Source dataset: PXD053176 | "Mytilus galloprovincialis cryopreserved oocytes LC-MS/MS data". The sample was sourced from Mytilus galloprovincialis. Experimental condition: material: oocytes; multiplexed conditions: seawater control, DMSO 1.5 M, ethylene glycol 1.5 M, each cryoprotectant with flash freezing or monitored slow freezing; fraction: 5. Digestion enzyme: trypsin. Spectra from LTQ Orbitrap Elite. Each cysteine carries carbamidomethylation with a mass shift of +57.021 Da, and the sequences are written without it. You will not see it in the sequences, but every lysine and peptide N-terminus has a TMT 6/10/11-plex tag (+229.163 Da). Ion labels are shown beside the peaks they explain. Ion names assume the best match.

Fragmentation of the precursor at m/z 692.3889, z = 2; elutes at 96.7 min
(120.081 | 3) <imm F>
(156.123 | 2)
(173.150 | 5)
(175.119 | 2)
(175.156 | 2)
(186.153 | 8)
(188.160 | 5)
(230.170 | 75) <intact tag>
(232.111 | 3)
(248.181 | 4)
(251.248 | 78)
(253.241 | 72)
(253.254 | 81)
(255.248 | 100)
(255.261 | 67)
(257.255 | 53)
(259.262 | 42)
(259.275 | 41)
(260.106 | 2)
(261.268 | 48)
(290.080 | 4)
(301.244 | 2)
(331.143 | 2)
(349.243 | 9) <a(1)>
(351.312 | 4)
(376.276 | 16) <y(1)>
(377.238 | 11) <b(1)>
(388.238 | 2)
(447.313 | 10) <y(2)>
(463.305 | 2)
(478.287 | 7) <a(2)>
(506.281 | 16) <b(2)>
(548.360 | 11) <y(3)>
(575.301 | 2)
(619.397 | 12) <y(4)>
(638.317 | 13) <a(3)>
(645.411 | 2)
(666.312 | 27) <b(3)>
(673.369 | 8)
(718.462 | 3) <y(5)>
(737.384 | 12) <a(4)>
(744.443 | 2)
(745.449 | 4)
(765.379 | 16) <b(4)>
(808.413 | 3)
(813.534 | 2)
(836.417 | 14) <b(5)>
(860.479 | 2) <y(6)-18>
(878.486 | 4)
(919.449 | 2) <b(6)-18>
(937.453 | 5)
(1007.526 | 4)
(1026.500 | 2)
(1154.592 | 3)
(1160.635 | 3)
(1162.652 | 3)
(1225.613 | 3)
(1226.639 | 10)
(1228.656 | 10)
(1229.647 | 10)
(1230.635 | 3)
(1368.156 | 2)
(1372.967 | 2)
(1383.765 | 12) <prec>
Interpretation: FECVATAK
Certainty: very strong, 99%
Calculated monoisotopic mass: 1382.7634 Da | Precursor error: -0.1 ppm | Share of listed intensity explained: 28% | Cleavages seen: 7 of 7 | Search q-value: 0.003 | Taxon: Mytilus galloprovincialis | Precursor neutral mass: 1382.763 Da